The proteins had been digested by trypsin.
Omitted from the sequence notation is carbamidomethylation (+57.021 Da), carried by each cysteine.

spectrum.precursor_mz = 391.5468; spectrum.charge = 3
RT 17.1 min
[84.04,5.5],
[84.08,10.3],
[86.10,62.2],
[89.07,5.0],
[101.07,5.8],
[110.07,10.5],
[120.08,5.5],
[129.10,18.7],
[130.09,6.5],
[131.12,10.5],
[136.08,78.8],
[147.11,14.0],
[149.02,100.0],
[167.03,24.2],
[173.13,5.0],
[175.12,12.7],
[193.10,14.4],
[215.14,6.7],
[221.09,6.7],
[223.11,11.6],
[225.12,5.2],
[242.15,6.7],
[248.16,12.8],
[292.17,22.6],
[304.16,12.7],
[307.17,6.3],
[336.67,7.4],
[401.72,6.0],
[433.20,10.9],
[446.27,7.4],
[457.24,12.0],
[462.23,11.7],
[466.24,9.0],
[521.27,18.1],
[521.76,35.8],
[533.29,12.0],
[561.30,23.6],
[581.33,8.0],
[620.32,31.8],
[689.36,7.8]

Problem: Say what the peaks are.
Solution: 175.12 y1+, 304.16 y2+, 433.20 y3+, 561.30 y4+, 689.36 y5+, 401.72 y6++, 466.24 y7++, 242.15 b2+, 336.67 y5-NH3++, 457.24 y7-H2O++, 521.27 y8-H2O++, 521.76 y8-NH3++, 225.12 b2-NH3+, 84.04 imm E-H2O, 84.08 imm K-NH3, 86.10 imm L/I, 101.07 imm Q

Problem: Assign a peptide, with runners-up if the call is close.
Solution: LQELQKEER [99%]